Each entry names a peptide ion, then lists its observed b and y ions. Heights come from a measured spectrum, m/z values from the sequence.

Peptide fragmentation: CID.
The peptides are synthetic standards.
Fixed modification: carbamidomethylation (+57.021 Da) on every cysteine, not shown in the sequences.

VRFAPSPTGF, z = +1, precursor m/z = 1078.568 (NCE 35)
mz:324.155 | int:2.0 | ann:y3
mz:403.245 | int:22.0 | ann:b3
mz:421.208 | int:66.0 | ann:y4
mz:474.282 | int:19.0 | ann:b4
mz:508.240 | int:9.0 | ann:y5
mz:605.293 | int:100.0 | ann:y6
mz:658.367 | int:25.0 | ann:b6
mz:676.330 | int:28.0 | ann:y7
mz:755.420 | int:2.0 | ann:b7
mz:823.398 | int:11.0 | ann:y8
mz:856.468 | int:14.0 | ann:b8
mz:913.489 | int:82.0 | ann:b9
mz:979.500 | int:4.0 | ann:y9

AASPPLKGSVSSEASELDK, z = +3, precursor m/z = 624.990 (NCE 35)
mz:230.114 | int:9.7 | ann:b3
mz:262.140 | int:9.7 | ann:y2
mz:375.224 | int:12.9 | ann:y3
mz:439.709 | int:9.7 | ann:y8^2
mz:454.764 | int:9.7 | ann:b10^2
mz:483.225 | int:29.0 | ann:y9^2
mz:498.280 | int:12.9 | ann:b11^2
mz:504.266 | int:16.1 | ann:y4
mz:532.759 | int:9.7 | ann:y10^2
mz:537.303 | int:6.5 | ann:b6
mz:541.796 | int:3.2 | ann:b12^2
mz:591.298 | int:41.9 | ann:y5
mz:604.786 | int:16.1 | ann:y12^2
mz:606.317 | int:25.8 | ann:b13^2
mz:641.836 | int:16.1 | ann:b14^2
mz:662.336 | int:67.7 | ann:y6
mz:685.352 | int:16.1 | ann:b15^2
mz:749.873 | int:12.9 | ann:b16^2
mz:773.902 | int:12.9 | ann:y15^2
mz:791.378 | int:22.6 | ann:y7
mz:806.415 | int:19.3 | ann:b17^2
mz:809.452 | int:3.2 | ann:b9
mz:822.428 | int:100.0 | ann:y16^2
mz:863.928 | int:25.8 | ann:b18^2
mz:865.944 | int:64.5 | ann:y17^2
mz:878.410 | int:19.3 | ann:y8
mz:908.520 | int:12.9 | ann:b10
mz:965.442 | int:22.6 | ann:y9
mz:995.552 | int:6.5 | ann:b11

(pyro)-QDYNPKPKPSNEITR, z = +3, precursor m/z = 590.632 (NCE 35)
mz:175.119 | int:2.0 | ann:y1
mz:195.129 | int:1.0 | ann:y3^2
mz:227.066 | int:6.0 | ann:b2
mz:276.167 | int:4.0 | ann:y2
mz:389.251 | int:19.0 | ann:y3
mz:390.130 | int:13.0 | ann:b3
mz:408.714 | int:50.0 | ann:y7^2
mz:472.762 | int:6.0 | ann:y8^2
mz:477.738 | int:8.0 | ann:b8^2
mz:504.173 | int:21.0 | ann:b4
mz:518.293 | int:16.0 | ann:y4
mz:521.288 | int:50.0 | ann:y9^2
mz:526.264 | int:5.0 | ann:b9^2
mz:569.780 | int:2.0 | ann:b10^2
mz:601.225 | int:6.0 | ann:b5
mz:626.801 | int:2.0 | ann:b11^2
mz:632.336 | int:22.0 | ann:y5
mz:633.862 | int:100.0 | ann:y11^2
mz:691.323 | int:13.0 | ann:b12^2
mz:719.368 | int:29.0 | ann:y6
mz:729.320 | int:12.0 | ann:b6
mz:772.415 | int:2.0 | ann:y13^2
mz:798.389 | int:7.0 | ann:b14^2
mz:816.421 | int:84.0 | ann:y7
mz:826.373 | int:3.0 | ann:b7
mz:944.516 | int:3.0 | ann:y8
mz:954.468 | int:20.0 | ann:b8
mz:1041.569 | int:27.0 | ann:y9

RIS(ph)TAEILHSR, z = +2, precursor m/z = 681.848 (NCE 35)
mz:262.151 | int:14.0 | ann:y2
mz:270.192 | int:28.0 | ann:b2
mz:305.141 | int:10.0 | ann:b5^2
mz:313.193 | int:3.0 | ann:y5^2
mz:369.663 | int:7.0 | ann:b6^2
mz:399.210 | int:49.0 | ann:y3
mz:413.233 | int:8.0 | ann:y7^2
mz:426.205 | int:3.0 | ann:b7^2
mz:437.191 | int:7.0 | ann:b3
mz:463.756 | int:2.0 | ann:y8^2
mz:482.747 | int:10.0 | ann:b8^2
mz:512.294 | int:52.0 | ann:y4
mz:538.238 | int:7.0 | ann:b4
mz:547.255 | int:2.0 | ann:y9^2
mz:551.276 | int:19.0 | ann:b9^2
mz:594.792 | int:8.0 | ann:b10^2
mz:609.276 | int:22.0 | ann:b5
mz:625.378 | int:100.0 | ann:y5
mz:738.318 | int:32.0 | ann:b6
mz:754.421 | int:26.0 | ann:y6
mz:825.458 | int:28.0 | ann:y7
mz:851.402 | int:17.0 | ann:b7
mz:926.505 | int:52.0 | ann:y8
mz:964.486 | int:22.0 | ann:b8
mz:1093.504 | int:6.0 | ann:y9
mz:1101.545 | int:8.0 | ann:b9
mz:1188.577 | int:6.0 | ann:b10
mz:1206.588 | int:5.0 | ann:y10

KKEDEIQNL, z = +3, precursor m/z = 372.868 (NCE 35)
mz:129.102 | int:2.0 | ann:b2^2
mz:132.102 | int:6.0 | ann:y1
mz:246.145 | int:4.0 | ann:y2
mz:315.658 | int:2.0 | ann:b5^2
mz:436.230 | int:26.0 | ann:b7^2
mz:487.287 | int:1.0 | ann:y4
mz:493.251 | int:100.0 | ann:b8^2
mz:501.267 | int:5.0 | ann:b4

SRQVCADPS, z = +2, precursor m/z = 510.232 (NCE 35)
mz:203.103 | int:47.0 | ann:y2
mz:318.130 | int:12.0 | ann:y3
mz:372.199 | int:1.0 | ann:b3
mz:389.167 | int:4.0 | ann:y4
mz:409.185 | int:7.0 | ann:b7^2
mz:457.711 | int:16.0 | ann:b8^2
mz:466.716 | int:2.0 | ann:y8^2
mz:471.267 | int:14.0 | ann:b4
mz:549.197 | int:11.0 | ann:y5
mz:631.298 | int:12.0 | ann:b5
mz:648.266 | int:2.0 | ann:y6
mz:702.335 | int:20.0 | ann:b6
mz:776.324 | int:2.0 | ann:y7
mz:817.362 | int:100.0 | ann:b7

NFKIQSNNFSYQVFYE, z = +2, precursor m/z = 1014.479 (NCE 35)
mz:311.124 | int:12.0 | ann:y2
mz:390.214 | int:8.0 | ann:b3
mz:458.192 | int:18.0 | ann:y3
mz:503.298 | int:13.0 | ann:b4
mz:547.275 | int:1.0 | ann:b9^2
mz:557.261 | int:9.0 | ann:y4
mz:590.791 | int:2.0 | ann:b10^2
mz:631.356 | int:22.0 | ann:b5
mz:672.323 | int:1.0 | ann:b11^2
mz:685.319 | int:18.0 | ann:y5
mz:718.388 | int:8.0 | ann:b6
mz:736.352 | int:14.0 | ann:b12^2
mz:785.886 | int:33.0 | ann:b13^2
mz:832.431 | int:16.0 | ann:b7
mz:848.383 | int:11.0 | ann:y6
mz:859.420 | int:62.0 | ann:b14^2
mz:883.923 | int:10.0 | ann:y14^2
mz:935.415 | int:18.0 | ann:y7
mz:940.952 | int:100.0 | ann:b15^2
mz:946.474 | int:8.0 | ann:b8
mz:957.457 | int:10.0 | ann:y15^2
mz:1082.483 | int:13.0 | ann:y8
mz:1093.542 | int:28.0 | ann:b9
mz:1180.575 | int:9.0 | ann:b10
mz:1196.526 | int:9.0 | ann:y9
mz:1310.569 | int:10.0 | ann:y10
mz:1343.638 | int:21.0 | ann:b11
mz:1397.601 | int:21.0 | ann:y11
mz:1471.696 | int:30.0 | ann:b12
mz:1525.659 | int:12.0 | ann:y12
mz:1570.765 | int:78.0 | ann:b13
mz:1638.743 | int:10.0 | ann:y13
mz:1717.833 | int:19.0 | ann:b14
mz:1766.838 | int:4.0 | ann:y14

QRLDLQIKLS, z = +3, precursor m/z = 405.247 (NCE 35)
mz:219.134 | int:5.0 | ann:y2
mz:230.660 | int:5.0 | ann:y4^2
mz:257.143 | int:9.0 | ann:b4^2
mz:294.689 | int:17.0 | ann:y5^2
mz:313.685 | int:31.0 | ann:b5^2
mz:347.229 | int:20.0 | ann:y3
mz:351.231 | int:12.0 | ann:y6^2
mz:377.714 | int:61.0 | ann:b6^2
mz:398.251 | int:1.0 | ann:b3
mz:434.256 | int:8.0 | ann:b7^2
mz:460.313 | int:100.0 | ann:y4
mz:465.287 | int:2.0 | ann:y8^2
mz:498.303 | int:9.0 | ann:b8^2
mz:513.278 | int:26.0 | ann:b4
mz:543.338 | int:1.0 | ann:y9^2
mz:554.846 | int:26.0 | ann:b9^2
mz:588.372 | int:27.0 | ann:y5
mz:626.362 | int:21.0 | ann:b5
mz:701.456 | int:3.0 | ann:y6
mz:754.421 | int:5.0 | ann:b6
mz:867.505 | int:3.0 | ann:b7